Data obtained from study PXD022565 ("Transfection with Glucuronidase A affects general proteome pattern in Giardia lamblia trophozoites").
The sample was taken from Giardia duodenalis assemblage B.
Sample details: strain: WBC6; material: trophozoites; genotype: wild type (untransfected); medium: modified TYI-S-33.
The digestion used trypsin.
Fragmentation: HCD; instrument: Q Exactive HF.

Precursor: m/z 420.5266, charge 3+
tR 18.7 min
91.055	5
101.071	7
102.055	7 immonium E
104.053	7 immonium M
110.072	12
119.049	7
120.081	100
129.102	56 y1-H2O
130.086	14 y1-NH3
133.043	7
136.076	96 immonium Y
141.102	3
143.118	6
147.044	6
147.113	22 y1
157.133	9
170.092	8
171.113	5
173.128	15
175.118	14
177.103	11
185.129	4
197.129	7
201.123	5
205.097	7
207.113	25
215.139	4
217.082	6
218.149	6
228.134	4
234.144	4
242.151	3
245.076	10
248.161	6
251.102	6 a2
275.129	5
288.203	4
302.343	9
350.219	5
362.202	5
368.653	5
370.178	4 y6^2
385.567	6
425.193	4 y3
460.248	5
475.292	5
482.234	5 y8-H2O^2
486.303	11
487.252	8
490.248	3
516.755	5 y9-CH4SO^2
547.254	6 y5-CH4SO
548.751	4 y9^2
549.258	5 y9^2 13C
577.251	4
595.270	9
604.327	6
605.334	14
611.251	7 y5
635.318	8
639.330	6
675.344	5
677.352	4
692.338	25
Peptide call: YDEIKGEM[Oxidation]MK
ID confidence: weak
Lower-ranked matches: YDEIKGEMM[Oxidation]K (weak)
Same sequence; the site is what is uncertain.
Source protein: Elongation factor 1-alpha (QR46_4633, A0A132NMZ1)
Taxon: Giardia duodenalis